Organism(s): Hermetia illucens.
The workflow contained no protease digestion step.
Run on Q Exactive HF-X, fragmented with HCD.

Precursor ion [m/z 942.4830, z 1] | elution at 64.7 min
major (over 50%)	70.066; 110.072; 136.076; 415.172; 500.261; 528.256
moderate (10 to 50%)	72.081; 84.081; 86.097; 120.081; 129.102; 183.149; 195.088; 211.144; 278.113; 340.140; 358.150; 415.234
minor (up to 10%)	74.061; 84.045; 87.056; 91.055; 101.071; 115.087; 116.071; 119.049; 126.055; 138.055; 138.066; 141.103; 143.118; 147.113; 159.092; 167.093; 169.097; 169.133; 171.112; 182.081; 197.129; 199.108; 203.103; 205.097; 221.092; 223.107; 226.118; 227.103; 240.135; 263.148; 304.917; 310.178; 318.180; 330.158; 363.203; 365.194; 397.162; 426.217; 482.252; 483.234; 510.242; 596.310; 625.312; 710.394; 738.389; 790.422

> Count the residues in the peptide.
8 amino acid residues.

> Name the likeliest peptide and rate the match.
HGYGIPIW
Estimated confidence: very strong
Could also be: none found

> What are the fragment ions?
{"70.07": "P immonium", "86.10": "L/I immonium", "110.07": "H immonium", "136.08": "Y immonium", "143.12": "internal-GI-CO", "159.09": "W immonium", "167.09": "a2", "171.11": "internal-GI", "183.15": "internal-IP-CO", "195.09": "b2", "205.10": "y1", "211.14": "internal-IP", "221.09": "internal-GY", "278.11": "internal-GYG", "318.18": "y2", "330.16": "a3", "358.15": "b3", "397.16": "b4-H2O", "415.17": "b4", "415.23": "y3", "500.26": "a5", "510.24": "b5-H2O", "528.26": "b5", "625.31": "b6", "710.39": "a7", "738.39": "b7"}

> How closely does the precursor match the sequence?
Calculated m/z 942.4832 implies an error of -0.2 ppm.

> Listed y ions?
y1, y2 and y3.